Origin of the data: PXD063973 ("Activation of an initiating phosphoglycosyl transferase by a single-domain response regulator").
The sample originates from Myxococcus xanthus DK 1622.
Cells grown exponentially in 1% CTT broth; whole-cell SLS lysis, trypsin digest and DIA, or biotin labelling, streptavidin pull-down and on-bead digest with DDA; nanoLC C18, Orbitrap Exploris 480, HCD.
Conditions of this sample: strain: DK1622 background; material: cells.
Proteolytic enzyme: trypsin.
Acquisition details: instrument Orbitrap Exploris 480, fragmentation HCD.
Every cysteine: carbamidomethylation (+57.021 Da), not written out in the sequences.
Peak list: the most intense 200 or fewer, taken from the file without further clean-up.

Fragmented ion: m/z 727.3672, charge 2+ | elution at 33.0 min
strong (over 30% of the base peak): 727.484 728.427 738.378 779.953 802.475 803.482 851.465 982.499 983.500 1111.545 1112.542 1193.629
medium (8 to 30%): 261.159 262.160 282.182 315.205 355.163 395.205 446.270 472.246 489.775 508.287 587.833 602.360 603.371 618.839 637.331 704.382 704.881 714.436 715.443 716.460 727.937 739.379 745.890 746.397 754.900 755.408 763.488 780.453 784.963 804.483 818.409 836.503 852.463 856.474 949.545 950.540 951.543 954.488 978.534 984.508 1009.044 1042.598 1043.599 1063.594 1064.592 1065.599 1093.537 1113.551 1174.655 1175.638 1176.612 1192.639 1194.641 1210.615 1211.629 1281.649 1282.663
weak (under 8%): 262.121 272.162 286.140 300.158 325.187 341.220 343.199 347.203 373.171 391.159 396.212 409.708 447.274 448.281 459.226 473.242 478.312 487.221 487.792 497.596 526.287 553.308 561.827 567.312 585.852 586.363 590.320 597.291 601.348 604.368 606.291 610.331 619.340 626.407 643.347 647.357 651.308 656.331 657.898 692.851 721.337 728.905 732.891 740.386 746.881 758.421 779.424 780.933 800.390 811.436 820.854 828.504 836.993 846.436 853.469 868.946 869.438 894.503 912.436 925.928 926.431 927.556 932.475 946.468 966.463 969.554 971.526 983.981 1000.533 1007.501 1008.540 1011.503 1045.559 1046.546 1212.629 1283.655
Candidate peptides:
1) ATAVEMLTELGYR (strong)
PTMs: none
Theoretical neutral mass: 1452.7283 Da
Precursor error: -5.8 ppm
Share of listed intensity explained: 31%
Bond coverage: 9 of 12
Protein: histidine kinase (MXAN_3879, Q1D5L4)
Protein positions: 610-622
Neutral mass: 1452.720 Da
Assignments:
y3+ 395.205
y4+ 508.287
y5+ 637.331
y6+ 738.378
y7+ 851.465
y8+ 982.499
y9+ 1111.545
y10+ 1210.615
y11+ 1281.649
b4+ 343.199
b5+ 472.246
b9+ 946.468
y9-H2O+ 1093.537
y10-NH3++ 597.291
b4-H2O+ 325.187
a4+ 315.205
int TAV 272.162
int AVE 300.158
int VEML 473.242
y3+ isotope 396.212
y6+ isotope 739.379
y6+ 2nd isotope 740.386
y7+ isotope 852.463
y7+ 2nd isotope 853.469
y8+ isotope 983.500
y8+ 2nd isotope 984.508
y9+ isotope 1112.542
y9+ 2nd isotope 1113.551
y10+ isotope 1211.629
y10+ 2nd isotope 1212.629
y11+ isotope 1282.663
Looks chimeric with: LFENFSLGVVTAR [z=2] - b2+ 261.159, y3+ 347.203, y4+ 446.270, y6+ 602.360, y7+ 715.443, y8+ 802.475, y9+ 949.545, y10+ 1063.594, y11+ 1192.639